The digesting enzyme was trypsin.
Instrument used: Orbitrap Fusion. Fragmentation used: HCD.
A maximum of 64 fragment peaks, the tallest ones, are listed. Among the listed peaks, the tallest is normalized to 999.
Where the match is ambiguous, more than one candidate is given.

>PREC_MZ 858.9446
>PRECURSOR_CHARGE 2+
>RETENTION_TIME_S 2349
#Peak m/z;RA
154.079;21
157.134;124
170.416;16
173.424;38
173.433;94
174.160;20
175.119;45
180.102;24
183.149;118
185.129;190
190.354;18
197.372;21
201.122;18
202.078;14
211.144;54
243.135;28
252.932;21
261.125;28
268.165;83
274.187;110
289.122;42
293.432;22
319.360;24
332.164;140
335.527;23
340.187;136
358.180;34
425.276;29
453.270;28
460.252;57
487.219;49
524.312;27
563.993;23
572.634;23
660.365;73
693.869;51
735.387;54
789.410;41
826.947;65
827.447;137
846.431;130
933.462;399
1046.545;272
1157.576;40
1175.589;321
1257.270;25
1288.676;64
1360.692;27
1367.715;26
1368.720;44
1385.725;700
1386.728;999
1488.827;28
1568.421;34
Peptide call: ALM[Oxidation]PIEISGETVGEVR
Confidence: 0.99
Calculated mass: 1715.8764 Da | Error: -1.0 ppm | Share of listed intensity explained: 83% | Backbone bonds with an ion: 12 of 15 | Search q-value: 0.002 | Precursor neutral mass: 1715.875 Da | Order not fixed by the main ion series: A1-L2, T11-V12, G13-E14
Ion assignments: y13 iso1 = 1386.728; y13 = 1385.725; y9 = 933.462; y11 = 1175.589; y10 = 1046.545; b2 = 185.129; b3 = 332.164; internal-PIE = 340.187; y8 = 846.431; a2 = 157.134; internal-PI-28 = 183.149; y2 = 274.187; b3-64 = 268.165; y6 = 660.365; p-64(2+) = 826.947; y12 = 1288.676; y4 = 460.252; internal-PI = 211.144; internal-M[Oxidation]PIE = 487.219; y1 = 175.119; y7 = 789.410; y11-18 = 1157.576; internal-LM[Oxidation]P = 358.180; internal-IE = 243.135; internal-LM[Oxidation] = 261.125; internal-PIEI = 453.270; y13-18 = 1367.715; internal-IS = 201.122